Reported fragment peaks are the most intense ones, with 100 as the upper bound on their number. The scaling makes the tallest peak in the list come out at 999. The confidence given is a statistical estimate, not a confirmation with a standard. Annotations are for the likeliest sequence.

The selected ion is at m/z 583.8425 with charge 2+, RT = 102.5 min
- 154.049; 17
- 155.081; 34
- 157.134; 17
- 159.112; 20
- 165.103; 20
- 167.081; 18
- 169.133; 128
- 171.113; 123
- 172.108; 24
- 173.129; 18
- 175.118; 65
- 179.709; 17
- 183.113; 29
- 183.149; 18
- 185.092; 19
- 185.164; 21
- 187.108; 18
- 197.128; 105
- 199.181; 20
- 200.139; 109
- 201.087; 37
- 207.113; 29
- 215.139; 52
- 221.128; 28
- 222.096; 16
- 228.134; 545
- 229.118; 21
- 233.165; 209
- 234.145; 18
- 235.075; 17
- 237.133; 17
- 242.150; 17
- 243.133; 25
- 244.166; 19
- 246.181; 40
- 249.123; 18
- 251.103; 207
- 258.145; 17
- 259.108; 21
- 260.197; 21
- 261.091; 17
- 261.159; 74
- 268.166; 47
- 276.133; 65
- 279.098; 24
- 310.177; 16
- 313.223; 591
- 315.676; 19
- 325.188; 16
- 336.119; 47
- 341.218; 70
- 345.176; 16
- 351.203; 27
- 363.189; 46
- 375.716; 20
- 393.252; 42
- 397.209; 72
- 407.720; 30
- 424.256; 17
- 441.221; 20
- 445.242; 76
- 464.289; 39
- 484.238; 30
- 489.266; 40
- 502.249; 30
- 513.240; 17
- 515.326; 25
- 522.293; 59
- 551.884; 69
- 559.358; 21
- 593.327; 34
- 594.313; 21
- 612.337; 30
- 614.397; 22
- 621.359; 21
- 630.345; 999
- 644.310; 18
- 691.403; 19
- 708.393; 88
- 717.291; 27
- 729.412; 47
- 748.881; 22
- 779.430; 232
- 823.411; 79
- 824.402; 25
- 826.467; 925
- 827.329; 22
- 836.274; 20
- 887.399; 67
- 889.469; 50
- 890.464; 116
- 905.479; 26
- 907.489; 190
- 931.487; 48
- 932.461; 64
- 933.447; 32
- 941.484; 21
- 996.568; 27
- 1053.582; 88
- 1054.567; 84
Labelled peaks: 155.081 is PG internal, 169.133 is PV-CO internal, 171.113 is b2, 197.128 is PV internal, 200.139 is a3, 215.139 is IE-CO internal, 228.134 is b3, 234.145 is y2, 243.133 is IE internal, 268.166 is GIP internal, 313.223 is a4, 315.676 is y6++, 325.188 is GGIP internal, 341.218 is b4, 345.176 is y3-H2O, 351.203 is PVPG internal, 363.189 is y3, 397.209 is PGIE internal, 464.289 is PVPGI internal, 484.238 is PGIES internal, 593.327 is PVPGIE internal, 612.337 is y6-H2O, 630.345 is y6, 729.412 is y7, 826.467 is y8, 996.568 is y10
ID: IGGIPVPGIESK, probability 99%
Modified residues: none | Calculated mass: 1165.6707 Da | Matched intensity: 57% | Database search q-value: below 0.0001 | Species: Aquifex aeolicus | Precursor neutral mass: 1165.670 Da | Residues whose order the peaks leave open: I1-G2, P7-I9, S11-K12

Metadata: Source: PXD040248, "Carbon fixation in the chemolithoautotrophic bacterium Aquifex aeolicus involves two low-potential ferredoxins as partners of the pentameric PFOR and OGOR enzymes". Sample origin: Aquifex aeolicus. Sample details: strain: VF5; material: cells; medium: SME mineral medium with thiosulfate under H2/CO2; time: late exponential phase; extract: total protein extract (5% SDS), S-Trap digestion. For digestion, trypsin was used. The spectra come from Q Exactive, and fragmentation was by HCD.